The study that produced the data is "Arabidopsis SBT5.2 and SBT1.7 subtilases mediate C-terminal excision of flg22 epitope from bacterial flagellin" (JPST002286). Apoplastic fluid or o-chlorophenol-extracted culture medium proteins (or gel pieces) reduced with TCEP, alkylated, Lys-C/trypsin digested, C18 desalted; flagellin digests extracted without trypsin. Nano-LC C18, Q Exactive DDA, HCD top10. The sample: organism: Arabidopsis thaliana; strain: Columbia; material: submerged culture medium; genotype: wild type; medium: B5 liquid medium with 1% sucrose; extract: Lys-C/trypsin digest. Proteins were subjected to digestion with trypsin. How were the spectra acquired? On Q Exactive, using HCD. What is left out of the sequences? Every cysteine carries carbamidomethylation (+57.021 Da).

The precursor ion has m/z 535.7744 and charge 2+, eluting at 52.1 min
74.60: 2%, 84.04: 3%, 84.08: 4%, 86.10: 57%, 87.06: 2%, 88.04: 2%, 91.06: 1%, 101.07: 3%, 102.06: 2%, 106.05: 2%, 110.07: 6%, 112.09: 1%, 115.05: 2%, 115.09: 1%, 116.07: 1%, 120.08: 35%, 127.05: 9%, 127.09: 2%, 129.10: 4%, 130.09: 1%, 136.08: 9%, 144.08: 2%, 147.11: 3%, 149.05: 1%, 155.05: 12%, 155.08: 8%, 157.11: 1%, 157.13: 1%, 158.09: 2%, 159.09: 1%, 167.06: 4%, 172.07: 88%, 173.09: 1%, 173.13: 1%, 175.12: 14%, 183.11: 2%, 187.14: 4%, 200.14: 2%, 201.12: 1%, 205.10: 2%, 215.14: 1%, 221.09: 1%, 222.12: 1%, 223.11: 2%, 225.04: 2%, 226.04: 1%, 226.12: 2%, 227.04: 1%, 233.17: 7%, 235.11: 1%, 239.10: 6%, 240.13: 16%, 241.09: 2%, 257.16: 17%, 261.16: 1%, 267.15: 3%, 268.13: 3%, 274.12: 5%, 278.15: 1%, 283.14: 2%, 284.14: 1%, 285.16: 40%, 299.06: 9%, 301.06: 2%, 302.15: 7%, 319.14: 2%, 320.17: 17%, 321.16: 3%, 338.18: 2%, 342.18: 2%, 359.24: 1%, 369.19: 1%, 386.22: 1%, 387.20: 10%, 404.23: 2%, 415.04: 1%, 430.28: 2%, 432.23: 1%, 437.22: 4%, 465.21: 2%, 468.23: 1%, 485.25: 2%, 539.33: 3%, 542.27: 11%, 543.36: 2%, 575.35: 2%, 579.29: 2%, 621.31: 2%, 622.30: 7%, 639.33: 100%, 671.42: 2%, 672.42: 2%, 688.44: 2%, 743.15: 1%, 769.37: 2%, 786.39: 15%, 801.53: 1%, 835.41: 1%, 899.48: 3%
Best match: GNLFPGFYR (99%)
PTMs: none
Theoretical neutral mass: 1069.5345 Da
Explained intensity: 74%
Backbone bonds with an ion: 7 of 8
Measured neutral mass: 1069.534 Da
Residues whose order the peaks leave open: G1-N2
Interpreted peaks: y1 175.12; y2 338.18; y3 485.25; y4 542.27; y5 639.33; y5^2 320.17; y6 786.39; y7 899.48; b2 172.07; b3 285.16; b4 432.23; y1-H2O 157.11; y1-NH3 158.09; y2-NH3 321.16; y5-NH3 622.30; y6-NH3 769.37; b2-NH3 155.05; b3-H2O 267.15; b3-NH3 268.13; a2 144.08; a3 257.16; a4 404.23; internal PG-CO 127.09; internal PG 155.08; internal GF 205.10; internal LF-CO 233.17; internal LF 261.16; internal FPG 302.15; internal PGFY 465.21; immonium L/I 86.10; immonium N 87.06; immonium R-NH3 112.09; immonium F 120.08; immonium Y 136.08
Another precursor seems to contribute: MRLYGPDPGALAALR (3+), giving y3 359.24; y4 430.28; y5 543.36; y7 671.42